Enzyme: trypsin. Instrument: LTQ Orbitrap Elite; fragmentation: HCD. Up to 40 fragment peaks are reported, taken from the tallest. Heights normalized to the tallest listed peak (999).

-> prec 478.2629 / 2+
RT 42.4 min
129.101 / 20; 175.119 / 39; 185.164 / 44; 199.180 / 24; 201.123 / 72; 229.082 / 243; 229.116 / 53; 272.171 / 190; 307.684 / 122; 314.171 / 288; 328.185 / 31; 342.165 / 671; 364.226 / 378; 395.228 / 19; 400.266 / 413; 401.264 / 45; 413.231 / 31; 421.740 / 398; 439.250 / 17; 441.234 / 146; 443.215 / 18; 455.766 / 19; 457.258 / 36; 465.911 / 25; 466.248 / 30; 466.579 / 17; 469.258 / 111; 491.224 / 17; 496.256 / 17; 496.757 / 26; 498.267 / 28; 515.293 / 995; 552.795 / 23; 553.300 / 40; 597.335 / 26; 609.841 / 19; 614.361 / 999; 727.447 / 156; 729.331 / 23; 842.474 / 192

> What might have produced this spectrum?
(+42.01)-ADLVDKPR
Posterior probability: 99%
Lower-ranked matches: -

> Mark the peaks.
y1 (175.12), y2 (272.17), y3 (400.27), y4 (515.29), y5 (614.36), y5^2 (307.68), y6 (727.45), y6^2 (364.23), y7 (842.47), y7^2 (421.74), b2 (229.08), b3 (342.17), b4 (441.23), y4-NH3 (498.27), y5-NH3 (597.34), a3 (314.17), precursor-H2O^2 (469.26), internal DL-CO (201.12), internal DL (229.12), internal DLV (328.19), internal DLVD (443.22)

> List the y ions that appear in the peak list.
y1, y2, y3, y4, y5, y6 and y7.

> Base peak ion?
The identity of the m/z 614.361 peak is y5: the last 5 residues (VDKPR), charge 1+.